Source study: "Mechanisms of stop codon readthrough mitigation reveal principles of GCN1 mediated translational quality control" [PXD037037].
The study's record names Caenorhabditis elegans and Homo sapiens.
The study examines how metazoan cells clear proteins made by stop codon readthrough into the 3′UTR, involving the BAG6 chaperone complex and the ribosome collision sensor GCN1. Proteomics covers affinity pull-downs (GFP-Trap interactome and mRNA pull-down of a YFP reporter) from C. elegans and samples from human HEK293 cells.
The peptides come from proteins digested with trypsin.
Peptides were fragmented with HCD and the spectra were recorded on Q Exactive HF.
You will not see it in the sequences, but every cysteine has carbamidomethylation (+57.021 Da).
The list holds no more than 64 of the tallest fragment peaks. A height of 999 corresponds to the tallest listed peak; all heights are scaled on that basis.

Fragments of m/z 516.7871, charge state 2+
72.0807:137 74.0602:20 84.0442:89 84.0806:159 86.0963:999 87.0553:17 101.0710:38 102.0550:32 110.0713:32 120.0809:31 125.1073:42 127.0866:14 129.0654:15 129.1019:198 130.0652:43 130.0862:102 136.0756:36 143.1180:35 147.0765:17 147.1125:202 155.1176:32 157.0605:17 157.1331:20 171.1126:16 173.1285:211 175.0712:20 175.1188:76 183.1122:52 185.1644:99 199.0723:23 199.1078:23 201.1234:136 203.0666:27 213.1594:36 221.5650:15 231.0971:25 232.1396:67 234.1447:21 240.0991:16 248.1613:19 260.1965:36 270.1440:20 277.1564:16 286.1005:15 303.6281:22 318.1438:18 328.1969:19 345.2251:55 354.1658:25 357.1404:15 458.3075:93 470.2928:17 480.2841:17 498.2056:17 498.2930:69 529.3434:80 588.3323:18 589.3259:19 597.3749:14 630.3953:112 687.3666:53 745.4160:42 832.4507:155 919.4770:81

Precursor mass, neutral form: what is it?
From (m/z − 1.00728) × 2 we get 1031.560 Da.

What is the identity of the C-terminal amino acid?
Arginine, i.e. R.

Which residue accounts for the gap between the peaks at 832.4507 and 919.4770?
Delta = 87.0263; match: serine (S) (residue mass 87.0320).

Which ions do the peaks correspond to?
86.0963 is L/I immonium, 173.1285 is a2, 832.4507 is y8, 201.1234 is b2, 630.3953 is y6, 458.3075 is y4, 919.4770 is y9, 529.3434 is y5, 175.1188 is y1, 232.1396 is y2, 345.2251 is y3, 183.1122 is b2-H2O, 745.4160 is y7, 143.1180 is int LG-CO, 203.0666 is int SD, 175.0712 is int SS, 270.1440 is b3-H2O, 74.0602 is T immonium, 328.1969 is y3-NH3, 157.0605 is int SS-H2O, 147.0765 is int SS-CO, 171.1126 is int LG

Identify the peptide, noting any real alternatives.
LSSDTALLGR, very strong

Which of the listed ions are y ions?
y1, y2, y3, y4, y5, y6, y7, y8 and y9.

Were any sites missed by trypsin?
None were missed.

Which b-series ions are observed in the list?
b2.